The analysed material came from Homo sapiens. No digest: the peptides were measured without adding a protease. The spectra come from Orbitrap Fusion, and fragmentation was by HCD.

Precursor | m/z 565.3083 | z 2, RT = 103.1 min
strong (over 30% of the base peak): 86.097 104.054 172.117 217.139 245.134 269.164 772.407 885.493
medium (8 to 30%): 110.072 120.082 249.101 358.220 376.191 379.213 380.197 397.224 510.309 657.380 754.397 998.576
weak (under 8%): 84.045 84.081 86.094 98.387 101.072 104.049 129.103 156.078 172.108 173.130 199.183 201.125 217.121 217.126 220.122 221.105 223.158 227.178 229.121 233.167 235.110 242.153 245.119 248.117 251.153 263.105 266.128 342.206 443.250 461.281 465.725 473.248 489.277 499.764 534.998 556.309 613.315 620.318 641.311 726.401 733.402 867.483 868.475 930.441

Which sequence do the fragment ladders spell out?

Precursor record: m/z 565.3083 | charge 2+ | neutral mass 1128.602 Da.

y series, reading in from the C-terminus, initial value water plus a proton (19.018):
y2 269.164: +250.146 = a gap that could be H + L/I
y3 397.224: +128.060 = Q
y4 510.309: +113.085 = L/I
y5 657.380: +147.071 = F
y6 772.407: +115.027 = D
y7 885.493: +113.086 = L/I
y8 998.576: +113.083 = L/I
Gap from the last y ion to MH+: 131.03 = M

For the b series, read from the N-terminus and start from a proton (1.007):
b2 245.134: +244.127 = a gap that could be F + P, or L/I + M
b3 358.220: +113.086 = L/I
b4 473.248: +115.028 = D
b5 620.318: +147.070 = F
b6 733.402: +113.084 = L/I
Remainder from the last b ion to MH+ minus water: 378.20 = a stretch that the mass alone does not identify

That gives MLLDFLQ[250.146 Da]; these steps do not settle the rest. Each L may be isoleucine.

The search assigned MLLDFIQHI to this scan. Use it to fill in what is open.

250.146 = HI (calculated 250.143)
Peptide mass: 1128.600 Da (calculated).

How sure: near certain
Assigned peaks:
84.045,immonium Q-NH3
86.097,immonium L/I
101.072,immonium Q
104.054,immonium M
110.072,immonium H
120.082,immonium F
199.183,internal LL-CO
201.125,internal LD-CO
217.139,a2
227.178,internal LL
229.121,internal LD
235.110,internal DF-CO
242.153,internal IQ
245.134,b2
251.153,y2-H2O
263.105,internal DF
266.128,internal QH
269.164,y2
342.206,internal LLD
358.220,b3
376.191,internal LDF
379.213,y3-H2O
380.197,y3-NH3
397.224,y3
443.250,y7^2
473.248,b4
489.277,internal LLDF
499.764,b8^2
510.309,y4
556.309,parent-H2O^2
620.318,b5
657.380,y5
733.402,b6
754.397,y6-H2O
772.407,y6
867.483,y7-H2O
885.493,y7
998.576,y8